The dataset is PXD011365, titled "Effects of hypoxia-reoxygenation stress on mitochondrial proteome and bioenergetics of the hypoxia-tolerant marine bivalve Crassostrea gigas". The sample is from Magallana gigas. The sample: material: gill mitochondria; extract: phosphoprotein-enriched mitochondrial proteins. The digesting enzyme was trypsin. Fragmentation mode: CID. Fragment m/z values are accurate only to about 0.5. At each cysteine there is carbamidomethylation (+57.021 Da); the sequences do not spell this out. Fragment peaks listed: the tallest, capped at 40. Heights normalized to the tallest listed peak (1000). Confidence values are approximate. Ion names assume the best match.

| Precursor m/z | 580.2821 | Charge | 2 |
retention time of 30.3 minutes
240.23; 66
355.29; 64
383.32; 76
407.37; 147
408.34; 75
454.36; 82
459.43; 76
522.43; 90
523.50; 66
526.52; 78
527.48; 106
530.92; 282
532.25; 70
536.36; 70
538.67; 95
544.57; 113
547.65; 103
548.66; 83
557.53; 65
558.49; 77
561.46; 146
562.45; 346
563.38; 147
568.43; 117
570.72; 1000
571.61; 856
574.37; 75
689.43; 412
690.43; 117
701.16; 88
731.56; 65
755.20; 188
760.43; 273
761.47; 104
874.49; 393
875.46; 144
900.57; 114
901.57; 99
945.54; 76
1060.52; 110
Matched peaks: 383.32 (b4-NH3) | 459.43 (y4) | 530.92 (y10²⁺) | 574.37 (y5) | 689.43 (y6) | 690.43 (y6 M+1) | 701.16 (b7) | 760.43 (y7) | 761.47 (y7 M+1) | 874.49 (y8) | 875.46 (y8 M+1) | 945.54 (y9) | 1060.52 (y10)
Potential peptides:
1) VDANADDQIAK [99%]
Modified residues: none
Theoretical neutral mass: 1158.5517 Da
Matched intensity: 33%
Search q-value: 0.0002
Protein match: Glucose-regulated protein 94 (GRP94, A5LGG7)
Location: 704-714
Protein's organism: Magallana gigas